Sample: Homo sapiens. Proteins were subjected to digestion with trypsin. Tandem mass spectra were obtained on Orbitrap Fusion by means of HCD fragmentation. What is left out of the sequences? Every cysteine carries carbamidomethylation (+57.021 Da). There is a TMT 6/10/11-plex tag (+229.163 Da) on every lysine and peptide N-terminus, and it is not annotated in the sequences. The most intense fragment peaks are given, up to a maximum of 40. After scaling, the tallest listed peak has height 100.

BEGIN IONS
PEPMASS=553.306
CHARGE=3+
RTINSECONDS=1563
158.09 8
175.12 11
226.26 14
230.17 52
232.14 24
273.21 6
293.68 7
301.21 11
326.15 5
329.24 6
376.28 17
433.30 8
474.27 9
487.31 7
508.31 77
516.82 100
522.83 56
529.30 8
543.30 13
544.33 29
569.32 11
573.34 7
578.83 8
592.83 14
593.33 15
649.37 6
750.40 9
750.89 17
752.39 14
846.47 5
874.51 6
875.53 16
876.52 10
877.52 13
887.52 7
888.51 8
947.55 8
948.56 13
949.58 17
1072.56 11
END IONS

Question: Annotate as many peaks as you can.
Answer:
| m/z | ion |
|---|---|
| 158.09 | y1-NH3+ |
| 175.12 | y1+ |
| 230.17 | whole tag |
| 232.14 | y2+ |
| 273.21 | a1+ |
| 293.68 | b3++ |
| 301.21 | b1+ |
| 474.27 | y4+ |
| 543.30 | b8++ |
| 569.32 | b3-NH3+ |
| 573.34 | y5+ |
| 592.83 | b9++ |
| 593.33 | b9++ M+1 |
| 649.37 | b10++ |
| 846.47 | y8+ |
| 1072.56 | y10+ |

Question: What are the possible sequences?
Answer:
#1 AERPESSVVLEGR (99%)

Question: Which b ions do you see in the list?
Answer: b1, b3, b8, b9 and b10.